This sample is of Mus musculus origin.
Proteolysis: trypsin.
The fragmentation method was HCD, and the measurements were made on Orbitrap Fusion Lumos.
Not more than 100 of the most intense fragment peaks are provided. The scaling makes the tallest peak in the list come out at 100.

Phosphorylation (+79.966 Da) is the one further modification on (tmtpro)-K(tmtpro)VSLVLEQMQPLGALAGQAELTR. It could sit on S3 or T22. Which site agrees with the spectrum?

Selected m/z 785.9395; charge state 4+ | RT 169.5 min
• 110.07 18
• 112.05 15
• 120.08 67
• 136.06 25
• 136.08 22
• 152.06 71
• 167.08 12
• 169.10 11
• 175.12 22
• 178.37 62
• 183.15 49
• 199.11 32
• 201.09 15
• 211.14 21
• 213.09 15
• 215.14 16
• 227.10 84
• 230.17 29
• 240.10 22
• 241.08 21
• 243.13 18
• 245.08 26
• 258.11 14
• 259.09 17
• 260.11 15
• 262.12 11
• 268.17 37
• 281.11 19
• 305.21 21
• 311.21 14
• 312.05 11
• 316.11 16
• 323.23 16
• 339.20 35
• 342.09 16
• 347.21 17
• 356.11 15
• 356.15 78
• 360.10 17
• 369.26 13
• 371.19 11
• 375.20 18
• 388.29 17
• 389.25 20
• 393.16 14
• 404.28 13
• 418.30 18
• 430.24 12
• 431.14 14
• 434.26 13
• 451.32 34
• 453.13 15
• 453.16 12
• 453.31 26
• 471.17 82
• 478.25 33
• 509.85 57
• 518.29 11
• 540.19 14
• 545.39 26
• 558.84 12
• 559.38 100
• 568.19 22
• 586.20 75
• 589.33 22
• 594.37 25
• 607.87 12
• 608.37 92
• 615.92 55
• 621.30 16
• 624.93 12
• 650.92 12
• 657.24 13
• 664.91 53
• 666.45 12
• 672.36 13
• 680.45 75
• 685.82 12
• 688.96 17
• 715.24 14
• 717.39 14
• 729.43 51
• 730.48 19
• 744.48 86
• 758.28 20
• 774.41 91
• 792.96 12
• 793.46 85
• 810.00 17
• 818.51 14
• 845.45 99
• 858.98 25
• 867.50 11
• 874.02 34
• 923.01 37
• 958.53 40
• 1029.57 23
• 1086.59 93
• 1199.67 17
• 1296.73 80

The site of modification is S3; the peptide is (tmtpro)-K(tmtpro)VS(ph)LVLEQMQPLGALAGQAELTR. S3 fits b5²⁺ at 608.37, y8 at 845.45 and y11 at 1086.59; the alternative, T22, fails to.

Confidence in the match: high, 99%
Peak labels: {"y1": 175.12, "y3": 389.25, "y4": 518.29, "y5": 589.33, "y6": 717.39, "y7": 774.41, "y8": 845.45, "y9": 958.53, "y10": 1029.57, "y11": 1086.59, "y12": 1199.67, "y13": 1296.73, "b1²⁺": 369.26, "b4²⁺": 558.84, "b5²⁺": 608.37, "b6²⁺": 664.91, "b7²⁺": 729.43, "b8²⁺": 793.46, "b9²⁺": 858.98, "b10²⁺": 923.01, "b3-H3PO4²⁺": 453.31, "b4-H3PO4²⁺": 509.85, "b5-H3PO4²⁺": 559.38, "b6-H3PO4²⁺": 615.92, "b7-H3PO4²⁺": 680.45, "b8-H3PO4²⁺": 744.48, "b9-H3PO4²⁺": 810.00, "b10-H3PO4²⁺": 874.02, "int(PL-CO)": 183.15, "int(AE)": 201.09, "int(PL)": 211.14, "int(LT)": 215.14, "int(EQ-H2O)": 240.10, "int(LE)": 243.13, "int(EQ)": 258.11, "int(QM)": 260.11, "int(PLG)": 268.17, "int(QPL)": 339.20, "int(LEQ)": 371.19, "whole tag": 305.21}